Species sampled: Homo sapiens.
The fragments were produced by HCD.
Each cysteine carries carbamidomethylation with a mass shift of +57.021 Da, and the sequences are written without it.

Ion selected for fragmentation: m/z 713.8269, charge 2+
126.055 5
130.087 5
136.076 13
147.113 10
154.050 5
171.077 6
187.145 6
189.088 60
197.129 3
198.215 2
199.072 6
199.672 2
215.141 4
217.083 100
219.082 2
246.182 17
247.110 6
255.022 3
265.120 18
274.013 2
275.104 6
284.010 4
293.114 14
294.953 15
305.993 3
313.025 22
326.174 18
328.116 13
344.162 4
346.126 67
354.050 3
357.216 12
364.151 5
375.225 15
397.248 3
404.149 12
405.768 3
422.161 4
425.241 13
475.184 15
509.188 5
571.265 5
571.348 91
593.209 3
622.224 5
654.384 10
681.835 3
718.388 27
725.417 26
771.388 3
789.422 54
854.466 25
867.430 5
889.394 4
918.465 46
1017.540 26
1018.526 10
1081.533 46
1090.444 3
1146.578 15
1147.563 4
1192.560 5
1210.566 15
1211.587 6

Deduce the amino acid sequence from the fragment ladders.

The uncharged mass of the precursor at m/z 713.8269 (2+) is 1425.639 Da.

y series, reading in from the C-terminus, initial value water plus a proton (19.018):
y1 147.113: +128.095 = K
y2 246.182: +99.069 = V
y3 375.225: +129.043 = E
y5 571.348: +196.123 = perhaps P + V (order unknown)
y6 718.388: +147.040 = M(+15.99)
y7 789.422: +71.034 = A
y8 918.465: +129.043 = E
y9 1081.533: +163.068 = Y
y10 1210.566: +129.033 = E
What is left from the last y ion to MH+: 216.08 = perhaps D + T, or E + S (order unknown)

b series | from N-terminus | start H+ (1.007):
b2 217.083: +216.076 = perhaps D + T, or E + S (order unknown)
b3 346.126: +129.043 = E
b4 509.188: +163.062 = Y

What the steps support is [216.076 Da]EYEAM[Oxidation][196.123 Da]EVK; they leave the rest open.

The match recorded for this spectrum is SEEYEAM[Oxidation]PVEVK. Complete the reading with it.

Gap 216.076 -> SE (216.075)
Gap 196.123 -> PV (196.121)
The peptide's calculated mass is 1425.633 Da.

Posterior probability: 99%
Marked peaks: y1 +K at 147.113 | y2 +V at 246.182 | y3 +E at 375.225 | y5 +PV at 571.348 | y6 +M[Oxidation] at 718.388 | y7 +A at 789.422 | y8 +E at 918.465 | y9 +Y at 1081.533 | y10 +E at 1210.566 | b2 +SE at 217.083 | b3 +E at 346.126 | b4 +Y at 509.188 | y1-NH3 at 130.087 | y3-H2O at 357.216 | y6-CH4SO at 654.384 | y8-CH4SO at 854.466 | y10-CH4SO at 1146.578 | y10-H2O at 1192.560 | b2-H2O at 199.072 | b3-H2O at 328.116 | a2 at 189.088 | internal PV at 197.129 | internal AM[Oxidation] at 219.082 | internal EY-CO at 265.120 | internal EY-H2O at 275.104 | internal EY at 293.114 | internal PVE at 326.174 | internal YEA at 364.151 | internal EEY-H2O at 404.149 | internal EEY at 422.161 | internal PVEV at 425.241 | Imm-Y at 136.076